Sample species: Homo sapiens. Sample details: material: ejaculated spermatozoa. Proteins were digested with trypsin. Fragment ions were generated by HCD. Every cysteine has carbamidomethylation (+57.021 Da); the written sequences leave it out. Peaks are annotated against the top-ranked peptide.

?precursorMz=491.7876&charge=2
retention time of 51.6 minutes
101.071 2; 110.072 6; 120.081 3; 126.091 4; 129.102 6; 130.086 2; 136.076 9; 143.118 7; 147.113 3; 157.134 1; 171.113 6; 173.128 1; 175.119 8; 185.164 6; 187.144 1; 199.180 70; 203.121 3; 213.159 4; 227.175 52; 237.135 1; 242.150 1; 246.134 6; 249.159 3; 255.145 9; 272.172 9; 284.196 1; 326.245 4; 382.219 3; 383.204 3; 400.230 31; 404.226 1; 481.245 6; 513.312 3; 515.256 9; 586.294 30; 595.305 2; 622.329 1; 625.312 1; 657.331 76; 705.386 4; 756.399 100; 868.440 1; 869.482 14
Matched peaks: 175.119 y1 +R, 272.172 y2 +P, 400.230 y3 +Q, 515.256 y4 +D, 586.294 y5 +A, 657.331 y6 +A, 756.399 y7 +V, 869.482 y8 +L, 227.175 b2 +IL, 326.245 b3 +V, 255.145 y2-NH3, 382.219 y3-H2O, 383.204 y3-NH3, 199.180 a2, 143.118 int. VA-CO, 171.113 int. VA, 185.164 int. LV-CO, 213.159 int. LV, 242.150 int. VAA, 284.196 int. LVA, 101.071 Imm-Q
Proposed sequence: ILVAADQPR, 99%
Calculated monoisotopic mass: 981.5607 Da
Mass error: -0.1 ppm
Bonds covered: 8 of 8
Observed mass: 981.561 Da
Residues the ladder does not order: none